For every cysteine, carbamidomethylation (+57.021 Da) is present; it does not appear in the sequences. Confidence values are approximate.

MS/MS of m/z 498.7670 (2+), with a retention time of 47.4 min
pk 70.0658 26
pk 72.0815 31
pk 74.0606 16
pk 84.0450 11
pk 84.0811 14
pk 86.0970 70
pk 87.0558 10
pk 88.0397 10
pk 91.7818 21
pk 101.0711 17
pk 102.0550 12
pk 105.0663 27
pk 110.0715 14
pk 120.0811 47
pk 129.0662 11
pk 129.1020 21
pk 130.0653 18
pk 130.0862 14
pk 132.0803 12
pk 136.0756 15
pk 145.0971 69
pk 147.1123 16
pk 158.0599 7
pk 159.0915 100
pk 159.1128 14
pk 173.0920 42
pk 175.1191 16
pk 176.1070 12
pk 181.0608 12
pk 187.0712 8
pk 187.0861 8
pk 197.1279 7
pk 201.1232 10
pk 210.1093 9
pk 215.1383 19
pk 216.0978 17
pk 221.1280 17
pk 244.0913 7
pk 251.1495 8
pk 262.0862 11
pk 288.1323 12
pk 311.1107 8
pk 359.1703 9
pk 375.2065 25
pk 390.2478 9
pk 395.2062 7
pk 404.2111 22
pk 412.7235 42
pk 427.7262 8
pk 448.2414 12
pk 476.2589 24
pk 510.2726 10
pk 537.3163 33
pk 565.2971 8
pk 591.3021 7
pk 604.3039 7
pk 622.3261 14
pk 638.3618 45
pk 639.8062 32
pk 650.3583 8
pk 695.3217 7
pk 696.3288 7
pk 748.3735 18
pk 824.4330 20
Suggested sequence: TAWTFSRK [99%]
Precursor error: +0.6 ppm
Explained intensity: 45%
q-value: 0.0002
Protein: Lactoylglutathione lyase (Glo1, Q9CPU0)
Position in protein: 89-96
Species: Mus musculus
Order not fixed by the main ion series: S6-R7
Matched peaks: 74.0606 a(1)+; 84.0811 immonium K-NH3; 120.0811 immonium F; 129.1020 y(1)-H2O+; 130.0862 y(1)-NH3+; 145.0971 a(2)+; 147.1123 y(1)+; 159.0915 immonium W; 173.0920 b(2)+; 288.1323 WT internal; 359.1703 b(3)+; 390.2478 y(3)+; 404.2111 y(6)-NH3++; 412.7235 y(6)++; 448.2414 y(7)++; 537.3163 y(4)+; 638.3618 y(5)+; 824.4330 y(6)+

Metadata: Origin (species): Mus musculus. Sample details: material: retina; genotype: Pde6b rd10 homozygous; health: retinitis pigmentosa model; time: postnatal day 38; setting: dark rearing to postnatal day 28, then cyclic light rearing for 9 days; sex: female. Digested with trypsin. Note that the data were acquired on Q Exactive with HCD fragmentation.